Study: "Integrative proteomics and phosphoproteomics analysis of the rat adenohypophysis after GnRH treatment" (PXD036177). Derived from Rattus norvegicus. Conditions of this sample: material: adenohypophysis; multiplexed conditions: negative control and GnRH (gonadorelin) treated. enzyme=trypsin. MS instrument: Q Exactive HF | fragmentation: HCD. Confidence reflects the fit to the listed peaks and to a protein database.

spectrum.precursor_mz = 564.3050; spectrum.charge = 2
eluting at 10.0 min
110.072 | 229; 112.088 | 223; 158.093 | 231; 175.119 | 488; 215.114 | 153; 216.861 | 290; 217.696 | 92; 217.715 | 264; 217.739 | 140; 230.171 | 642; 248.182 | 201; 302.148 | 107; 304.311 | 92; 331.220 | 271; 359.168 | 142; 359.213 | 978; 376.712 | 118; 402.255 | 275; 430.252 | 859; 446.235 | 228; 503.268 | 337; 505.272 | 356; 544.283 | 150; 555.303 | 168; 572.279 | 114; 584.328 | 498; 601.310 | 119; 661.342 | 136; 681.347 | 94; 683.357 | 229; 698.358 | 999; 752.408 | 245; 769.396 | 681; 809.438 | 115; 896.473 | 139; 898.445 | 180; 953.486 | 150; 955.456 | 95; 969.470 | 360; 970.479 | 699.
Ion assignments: y1 +R (175.119); y6 (544.283); y7 +G (601.310); y8 +P (698.358); y9 +A (769.396); b1 +[TMT6plex]-E (359.213); b2 +A (430.252); b4 +PG (584.328); b6 +PA (752.408); b7 +G (809.438); b8 +S (896.473); b9 +G (953.486); y1-17 (158.093); y2-17 (215.114); y3-17 (302.148); y4-17 (359.168); a1 (331.220); a2 (402.255); precursor-18(2+) (555.303); R-17 immonium (112.088); intact tag (230.171)
Assignment: [TMT6plex]-EAPGPAGSGR
Estimated confidence: almost certain, 99%
Next best: none close
Mods: a TMT 6/10/11-plex tag on the N-terminus; Monoisotopic mass: 1126.5934 Da; Backbone bonds with an ion: 8 of 9; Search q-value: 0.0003; Protein: RCG51149 (Trir, A6IY38); Location: 14-23; Protein's organism: Rattus norvegicus